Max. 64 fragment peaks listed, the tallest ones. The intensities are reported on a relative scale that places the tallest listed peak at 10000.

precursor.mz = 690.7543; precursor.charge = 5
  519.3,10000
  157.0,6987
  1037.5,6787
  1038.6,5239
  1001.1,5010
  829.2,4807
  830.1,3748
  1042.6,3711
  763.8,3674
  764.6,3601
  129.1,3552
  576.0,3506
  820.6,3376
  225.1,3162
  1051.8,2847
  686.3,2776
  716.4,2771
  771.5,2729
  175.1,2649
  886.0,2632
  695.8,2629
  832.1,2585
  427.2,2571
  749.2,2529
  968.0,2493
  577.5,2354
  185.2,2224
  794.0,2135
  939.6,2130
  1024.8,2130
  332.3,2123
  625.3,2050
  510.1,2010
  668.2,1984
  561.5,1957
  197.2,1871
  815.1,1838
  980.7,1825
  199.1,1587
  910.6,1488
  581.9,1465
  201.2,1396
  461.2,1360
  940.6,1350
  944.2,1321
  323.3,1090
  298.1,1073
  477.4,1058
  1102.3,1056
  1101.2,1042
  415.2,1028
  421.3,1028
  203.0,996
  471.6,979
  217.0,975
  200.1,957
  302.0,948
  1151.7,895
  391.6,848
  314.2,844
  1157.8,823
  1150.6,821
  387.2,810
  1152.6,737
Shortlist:
1. SHTLSHASYLRDSAMIDDTVVIPSHQVSALAK (confident)
Formula: C149H241N43O49S | Protein: Ankyrin-2 (Ank2, Q8C8R3) | Precursor neutral mass: 3448.735 Da | Order not fixed by the main ion series: S1-H2, T3-H6, A7-A14, M15-I16, P23-S24, Q26-K32
Peak identities: y7 716.4 | y8²⁺ 427.2 | y10 1037.5 | y10²⁺ 519.3 | y11²⁺ 576.0 | y12²⁺ 625.3 | b2 225.1 | b6²⁺ 332.3 | b14²⁺ 763.8 | b16²⁺ 886.0 | b18²⁺ 1001.1 | b19²⁺ 1051.8 | b20²⁺ 1101.2 | y1-H2O 129.1 | y2-NH3 201.2 | y3-NH3 314.2 | a2 197.2 | a3 298.1 | y29³⁺ or b19-H2O²⁺ 1042.6 | y11 or b21²⁺ 1150.6 | y10 isotope 1038.6

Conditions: The sample analysed here came from Mus musculus. The digesting enzyme was trypsin. The mass spectrometer used was Orbitrap Fusion, with HCD as the fragmentation method. Expect fragment mass errors of up to 0.5 m/z.